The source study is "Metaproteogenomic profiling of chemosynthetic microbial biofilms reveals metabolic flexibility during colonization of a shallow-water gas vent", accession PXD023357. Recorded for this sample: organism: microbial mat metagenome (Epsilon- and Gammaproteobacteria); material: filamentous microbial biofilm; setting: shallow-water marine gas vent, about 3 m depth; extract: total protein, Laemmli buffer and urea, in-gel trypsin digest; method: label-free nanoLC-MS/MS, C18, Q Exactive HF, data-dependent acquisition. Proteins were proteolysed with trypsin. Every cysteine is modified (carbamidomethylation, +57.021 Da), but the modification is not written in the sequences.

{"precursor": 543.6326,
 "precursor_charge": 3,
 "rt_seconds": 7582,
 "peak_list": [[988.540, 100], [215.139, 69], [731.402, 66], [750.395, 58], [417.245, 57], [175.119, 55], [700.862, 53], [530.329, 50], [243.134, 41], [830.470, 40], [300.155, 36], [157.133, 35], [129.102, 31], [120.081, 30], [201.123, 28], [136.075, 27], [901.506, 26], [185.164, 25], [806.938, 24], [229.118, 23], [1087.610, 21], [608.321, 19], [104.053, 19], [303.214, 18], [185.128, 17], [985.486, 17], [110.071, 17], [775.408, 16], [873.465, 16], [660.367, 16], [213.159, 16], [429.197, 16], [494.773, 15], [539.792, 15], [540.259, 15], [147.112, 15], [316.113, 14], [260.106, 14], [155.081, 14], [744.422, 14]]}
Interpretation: IEADLVSAVAEVEKR
Confidence: firm
Other candidates: none in contention
Chemical formula: C70H121N19O25
Calculated monoisotopic mass: 1627.8781 Da
Bond coverage: 10 of 14
Precursor neutral mass: 1627.876 Da
Stretches of unproven order: I1-E2, A3-D4, E11-E13
Peaks accounted for:
y1 175.119
int(LV-CO) 185.164
int(DL-CO) 201.123
int(LV) 213.159
a2 215.139
int(DL) 229.118
b2 243.134
int(ADL) 300.155
y2 303.214
int(EAD) 316.113
b4 429.197
y9 2+ 494.773
y5 660.367
y6 731.402
y7 830.470
y8 901.506
y9 988.540
y10 1087.610